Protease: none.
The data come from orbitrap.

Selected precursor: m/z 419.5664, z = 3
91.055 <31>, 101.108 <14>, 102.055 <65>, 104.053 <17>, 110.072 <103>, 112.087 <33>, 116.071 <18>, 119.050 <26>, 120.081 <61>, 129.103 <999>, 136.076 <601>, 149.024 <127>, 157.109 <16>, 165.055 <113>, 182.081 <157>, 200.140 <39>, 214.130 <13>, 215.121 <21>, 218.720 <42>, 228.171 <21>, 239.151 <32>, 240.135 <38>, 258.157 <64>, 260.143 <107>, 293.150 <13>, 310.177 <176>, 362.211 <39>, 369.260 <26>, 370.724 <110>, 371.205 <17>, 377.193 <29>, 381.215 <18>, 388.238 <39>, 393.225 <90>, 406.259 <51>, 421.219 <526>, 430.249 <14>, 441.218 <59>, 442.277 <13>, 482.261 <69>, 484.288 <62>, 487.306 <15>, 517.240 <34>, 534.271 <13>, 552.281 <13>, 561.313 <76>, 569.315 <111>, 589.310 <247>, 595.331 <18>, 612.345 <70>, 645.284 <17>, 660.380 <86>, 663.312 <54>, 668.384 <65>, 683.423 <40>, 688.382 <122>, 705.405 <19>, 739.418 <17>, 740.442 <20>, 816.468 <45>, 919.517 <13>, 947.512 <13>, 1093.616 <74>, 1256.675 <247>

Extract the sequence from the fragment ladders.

The precursor, m/z 419.5664 with charge state 3+, has neutral mass 1255.677 Da.

y series, C-terminal end first, starting from the mass of water plus a proton (19.018):
y1 182.081: +163.063 = Y
y2 310.177: +128.096 = K
y3 441.218: +131.041 = M
y4 569.315: +128.097 = K
y5 668.384: +99.069 = V
y6 739.418: +71.034 = A
Last y ion to whole peptide (MH+): 517.27 = residues not identified by this step

The b ions, taken from the N-terminus, build up from a proton (1.007):
b2 258.157: +257.150 = a gap, perhaps E + K, or R + T
b3 421.219: +163.062 = Y
b5 589.310: +168.091 = a gap, perhaps A + P
b6 688.382: +99.072 = V
b7 816.468: +128.086 = K
b8 947.512: +131.044 = M
Beyond the last b ion, up to the whole peptide (MH+, less water): 291.16 = a gap, perhaps K + Y

Given the precursor mass, the b ion at 421.219 and the y ion at 739.418 break bonds that are 97.05 apart: P

The steps fix (257.150 Da)YPAVKMKY, where a mass stands for residues that they leave open.

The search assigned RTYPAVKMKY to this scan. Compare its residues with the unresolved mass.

RT weighs 257.149, for the gap of 257.150.
Whole peptide: calculated 1255.675 Da, measured 1255.677.

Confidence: 0.99
Fragment assignments:
y_1 182.081
y_2 310.177
y_3 441.218
y_4 569.315
y_5 668.384
y_6 739.418
b_2 258.157
b_3 421.219
b_5 589.310
b_6 688.382
b_7 816.468
b_8 947.512
y_2-NH3 293.150
y_4-NH3 552.281
a_3 393.225
a_5 561.313
a_6 660.380
a_8 919.517
int(VK) 228.171
int(KM) 260.143
int(KMK) 388.238
int(AVKM) 430.249
int(VKMK) 487.306
immonium K 101.108
immonium M 104.053
immonium R-NH3 112.087
immonium Y 136.076